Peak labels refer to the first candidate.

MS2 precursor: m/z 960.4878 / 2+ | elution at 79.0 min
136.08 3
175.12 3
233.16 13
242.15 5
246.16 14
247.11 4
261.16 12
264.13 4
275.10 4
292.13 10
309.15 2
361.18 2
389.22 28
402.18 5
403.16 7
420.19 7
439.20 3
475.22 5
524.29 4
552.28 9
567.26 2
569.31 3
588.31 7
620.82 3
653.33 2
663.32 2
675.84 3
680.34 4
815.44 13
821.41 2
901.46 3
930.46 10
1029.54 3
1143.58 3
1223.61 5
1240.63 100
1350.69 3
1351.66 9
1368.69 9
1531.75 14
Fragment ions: 175.12: y1, 246.16: y2, 361.18: y3, 475.22: y4, 588.31: y5, 815.44: y7, 930.46: y8, 1143.58: y10, 1240.63: y11, 620.82: y11^2, 1368.69: y12, 1531.75: y13, 261.16: b2, 389.22: b3, 552.28: b4, 680.34: b5, 1223.61: y11-NH3, 1350.69: y12-H2O, 1351.66: y12-NH3, 675.84: y12-H2O^2, 821.41: y14-H2O^2, 663.32: b5-NH3, 233.16: a2, 524.29: a4, 242.15: internal LQ, 264.13: internal QY-CO, 292.13: internal QY, 420.19: internal QYQ, 653.33: internal PNVDNI, 136.08: immonium Y
Candidates, best first:
#1 FLQYQPNVDNILNDAR (prob. 0.99)
Modified residues: none; Matched intensity: 89%; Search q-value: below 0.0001; Measured neutral mass: 1918.961 Da; Stretches of unproven order: F1-L2, N7-V8, N10-I11

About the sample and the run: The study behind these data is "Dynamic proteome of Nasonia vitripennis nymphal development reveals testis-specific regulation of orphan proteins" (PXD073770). Material from Nasonia vitripennis was analysed. The peptides result from digestion with trypsin. Measured on Q Exactive HF.